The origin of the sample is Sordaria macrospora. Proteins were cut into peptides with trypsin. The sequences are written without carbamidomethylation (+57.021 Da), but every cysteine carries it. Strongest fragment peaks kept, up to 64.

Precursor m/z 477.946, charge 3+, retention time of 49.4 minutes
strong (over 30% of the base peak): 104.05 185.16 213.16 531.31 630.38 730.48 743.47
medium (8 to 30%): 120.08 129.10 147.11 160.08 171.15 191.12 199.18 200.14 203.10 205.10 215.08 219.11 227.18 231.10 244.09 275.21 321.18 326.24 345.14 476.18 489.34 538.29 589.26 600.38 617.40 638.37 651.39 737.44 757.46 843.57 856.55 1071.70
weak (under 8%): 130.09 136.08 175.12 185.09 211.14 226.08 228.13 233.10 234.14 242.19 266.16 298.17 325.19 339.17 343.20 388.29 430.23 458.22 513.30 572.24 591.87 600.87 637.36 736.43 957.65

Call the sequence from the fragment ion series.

The precursor m/z of 477.946 at charge 3+ translates to a neutral mass of 1430.816 Da.

From a start of water plus a proton (19.018), the y ions read from the C-terminal end:
y1 147.11: +128.09 = K
y2 275.21: +128.10 = K
y3 388.29: +113.08 = L/I
y4 489.34: +101.05 = T
y5 617.40: +128.06 = Q
y6 730.48: +113.08 = L/I
y7 843.57: +113.09 = L/I
Delta (MH+ - last y): 588.25 = a gap (residues unknown)

b ladder as read from the N-terminus, with a proton (1.007) as the base:
b2 233.10: +232.09 = perhaps M + T (order unknown)
b4 476.18: +243.08 = perhaps D + Q, or E + N (order unknown)
b5 589.26: +113.08 = L/I

Putting the steps together: [gap 232.09][gap 243.08]LLLQTLKK. This is not a full sequence. Read L as L or I.

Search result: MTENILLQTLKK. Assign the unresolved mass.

MT accounts for the 232.09 gap (calc. 232.088).
EN accounts for the 243.08 gap (calc. 243.086).
The peptide's calculated mass is 1430.817 Da.

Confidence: firm, 99%
What each peak is: 104.05 -> imm M, 129.10 -> y1-H2O, 130.09 -> y1-NH3, 147.11 -> y1, 205.10 -> a2, 215.08 -> b2-H2O, 233.10 -> b2, 275.21 -> y2, 325.19 -> int(LQT-H2O), 343.20 -> int(LQT), 345.14 -> int(TEN), 388.29 -> y3, 458.22 -> int(TENI), 476.18 -> b4, 489.34 -> y4, 572.24 -> b5-NH3, 589.26 -> b5, 600.38 -> y10²⁺, 617.40 -> y5, 730.48 -> y6, 843.57 -> y7
Another precursor seems to contribute: VLIVPLSSK, charge 2, m/z 478.31; its peaks: 213.16 -> b2, 234.14 -> y2, 321.18 -> y3, 326.24 -> b3, 531.31 -> y5, 630.38 -> y6, 743.47 -> y7, 856.55 -> y8